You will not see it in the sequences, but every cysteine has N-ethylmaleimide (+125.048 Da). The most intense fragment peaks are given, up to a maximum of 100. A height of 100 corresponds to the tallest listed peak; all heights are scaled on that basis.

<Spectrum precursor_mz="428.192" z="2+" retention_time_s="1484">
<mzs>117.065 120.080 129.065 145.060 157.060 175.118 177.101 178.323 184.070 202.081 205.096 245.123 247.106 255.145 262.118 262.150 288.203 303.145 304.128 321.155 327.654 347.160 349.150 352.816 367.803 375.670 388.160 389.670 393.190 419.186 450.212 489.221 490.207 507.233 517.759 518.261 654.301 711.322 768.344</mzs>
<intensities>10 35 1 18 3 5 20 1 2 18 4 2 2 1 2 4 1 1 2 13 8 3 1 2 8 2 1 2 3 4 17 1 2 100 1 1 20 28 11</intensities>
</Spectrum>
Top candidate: SGGFGGMSR (0.99)
Modified residues: none
Measured neutral mass: 854.369 Da
Peaks accounted for:
y5+ 507.23
immonium F 120.08
y7+ 711.32
y6+ 654.30
int GF-CO 177.10
b2+ 145.06
b3+ 202.08
y4+ 450.21
a4+ 321.16
y8+ 768.34
a2+ 117.07
y6++ 327.65
y1+ 175.12
int GF 205.10
prec-H2O++ 419.19
y2+ 262.15
y3+ 393.19
y7-H2O++ 347.16
y5-NH3+ 490.21
y2-NH3+ 245.12
int GGF 262.12
y8-H2O++ 375.67
b3-H2O+ 184.07
y5-H2O+ 489.22
b4+ 349.15
b5-H2O+ 388.16

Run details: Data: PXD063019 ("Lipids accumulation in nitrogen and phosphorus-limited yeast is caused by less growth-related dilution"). Species listed for the study: Yarrowia lipolytica and Rhodotorula toruloides. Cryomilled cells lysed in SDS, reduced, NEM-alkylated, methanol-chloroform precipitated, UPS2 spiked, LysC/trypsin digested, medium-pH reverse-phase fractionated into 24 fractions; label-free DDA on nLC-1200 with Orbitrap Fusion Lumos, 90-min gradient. Proteolytic enzyme: trypsin. Fragmentation = HCD.